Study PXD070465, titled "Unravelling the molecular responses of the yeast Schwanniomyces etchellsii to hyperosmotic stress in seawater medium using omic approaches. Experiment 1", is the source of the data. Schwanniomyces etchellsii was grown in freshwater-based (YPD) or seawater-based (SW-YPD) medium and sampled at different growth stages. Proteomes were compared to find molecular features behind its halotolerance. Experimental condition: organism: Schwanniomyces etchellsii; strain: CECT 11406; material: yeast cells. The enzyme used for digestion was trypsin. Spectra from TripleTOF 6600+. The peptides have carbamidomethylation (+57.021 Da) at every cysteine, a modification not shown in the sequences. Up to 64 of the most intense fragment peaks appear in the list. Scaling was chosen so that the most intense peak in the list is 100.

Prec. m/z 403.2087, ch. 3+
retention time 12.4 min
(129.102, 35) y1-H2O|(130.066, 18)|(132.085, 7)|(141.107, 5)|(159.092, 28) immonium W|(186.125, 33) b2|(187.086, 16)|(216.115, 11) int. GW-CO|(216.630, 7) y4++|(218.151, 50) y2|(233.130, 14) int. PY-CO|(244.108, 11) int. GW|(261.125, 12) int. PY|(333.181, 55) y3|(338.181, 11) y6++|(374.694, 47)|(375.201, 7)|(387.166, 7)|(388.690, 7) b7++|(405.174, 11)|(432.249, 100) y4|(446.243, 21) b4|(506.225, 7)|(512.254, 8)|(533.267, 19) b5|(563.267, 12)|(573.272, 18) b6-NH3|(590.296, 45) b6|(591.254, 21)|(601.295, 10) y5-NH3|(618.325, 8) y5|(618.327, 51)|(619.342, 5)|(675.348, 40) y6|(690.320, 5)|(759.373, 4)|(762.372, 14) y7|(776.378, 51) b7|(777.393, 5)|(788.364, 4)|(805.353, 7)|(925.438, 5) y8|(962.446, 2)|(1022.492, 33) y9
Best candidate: GKPYSGWVDAK, 0.99
PTMs: none
Theoretical neutral mass: 1206.6033 Da
Mass error: +0.8 ppm
Bonds covered: 8 of 10
Residues the ladder does not order: G1-K2, A10-K11